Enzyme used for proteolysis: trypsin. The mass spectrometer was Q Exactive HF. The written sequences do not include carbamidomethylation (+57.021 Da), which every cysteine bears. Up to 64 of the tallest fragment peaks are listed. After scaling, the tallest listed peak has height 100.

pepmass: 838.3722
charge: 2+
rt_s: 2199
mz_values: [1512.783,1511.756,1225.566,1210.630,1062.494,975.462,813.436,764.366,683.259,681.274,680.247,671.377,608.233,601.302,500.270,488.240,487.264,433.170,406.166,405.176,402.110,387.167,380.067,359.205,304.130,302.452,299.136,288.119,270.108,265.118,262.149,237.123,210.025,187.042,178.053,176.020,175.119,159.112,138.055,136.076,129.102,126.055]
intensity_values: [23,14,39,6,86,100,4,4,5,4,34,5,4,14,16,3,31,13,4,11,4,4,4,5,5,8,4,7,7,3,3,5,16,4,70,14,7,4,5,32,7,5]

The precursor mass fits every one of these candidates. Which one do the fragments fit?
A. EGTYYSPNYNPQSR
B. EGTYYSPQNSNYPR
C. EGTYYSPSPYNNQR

The peptide is EGTYYSPNYNPQSR (A). The number of matched b and y ions is 10 for A, 6 for B and 6 for C.

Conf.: 99%
Fragment annotation:
- 175.12: y1
- 262.15: y2
- 487.26: y4
- 601.30: y5
- 764.37: y6
- 975.46: y8
- 488.24: y8++
- 1062.49: y9
- 1225.57: y10
- 288.12: b3
- 270.11: b3-H2O
- 433.17: b4-H2O
- 683.26: b6-H2O
- 237.12: internal TY-CO
- 265.12: internal TY
- 299.14: internal SPN
- 136.08: immonium Y